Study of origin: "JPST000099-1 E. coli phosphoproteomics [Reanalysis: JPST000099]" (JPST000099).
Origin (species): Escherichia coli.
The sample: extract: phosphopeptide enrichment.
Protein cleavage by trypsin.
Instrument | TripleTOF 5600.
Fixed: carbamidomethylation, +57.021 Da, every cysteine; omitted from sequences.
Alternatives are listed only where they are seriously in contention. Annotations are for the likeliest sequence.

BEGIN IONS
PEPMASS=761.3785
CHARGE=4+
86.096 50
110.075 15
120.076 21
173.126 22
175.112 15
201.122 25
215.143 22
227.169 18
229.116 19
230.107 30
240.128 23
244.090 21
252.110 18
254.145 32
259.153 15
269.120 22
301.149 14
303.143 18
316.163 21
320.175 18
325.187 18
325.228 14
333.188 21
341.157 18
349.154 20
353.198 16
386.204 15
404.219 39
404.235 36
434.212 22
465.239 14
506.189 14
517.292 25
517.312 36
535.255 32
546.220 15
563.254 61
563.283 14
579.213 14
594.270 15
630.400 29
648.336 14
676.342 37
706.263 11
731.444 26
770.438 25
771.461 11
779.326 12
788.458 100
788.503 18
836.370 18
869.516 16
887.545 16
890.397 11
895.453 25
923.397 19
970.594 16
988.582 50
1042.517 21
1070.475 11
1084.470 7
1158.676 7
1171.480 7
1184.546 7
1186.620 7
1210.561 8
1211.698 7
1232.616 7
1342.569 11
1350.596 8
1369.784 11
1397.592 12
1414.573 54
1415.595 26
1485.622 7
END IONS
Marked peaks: 333.188 -> y(3), 404.219 -> y(4), 517.312 -> y(5), 259.153 -> y(5)++, 630.400 -> y(6), 731.444 -> y(7), 788.458 -> y(8), 887.545 -> y(9), 988.582 -> y(10), 1158.676 -> y(12), 320.175 -> b(2), 434.212 -> b(3), 563.254 -> b(4), 676.342 -> b(5), 836.370 -> b(6), 923.397 -> b(7), 1070.475 -> b(8), 1414.573 -> b(11), 316.163 -> y(3)-NH3, 770.438 -> y(8)-H2O, 869.516 -> y(9)-H2O, 1211.698 -> y(13)-H2O, 1369.784 -> y(15)-H2O, 303.143 -> b(2)-NH3, 546.220 -> b(4)-NH3, 201.122 -> int(VT), 229.116 -> int(DI), 301.149 -> int(GTAA), 86.096 -> Imm-L/I
Proposed peptide: YRNEICSFNDDIQGTAAVTVGTLIAASR - high
Modifications: only the fixed ones; Molecular formula: C129H208N38O45S; Calculated mass: 3041.4876 Da; Share of listed intensity explained: 51%; Backbone bonds with an ion: 17 of 27; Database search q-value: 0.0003; Taxon: Escherichia coli; Precursor neutral mass: 3041.485 Da; Order not shown by the fragments: Y1-R2, N9-D11, I12-A16, A17-V18, A26-R28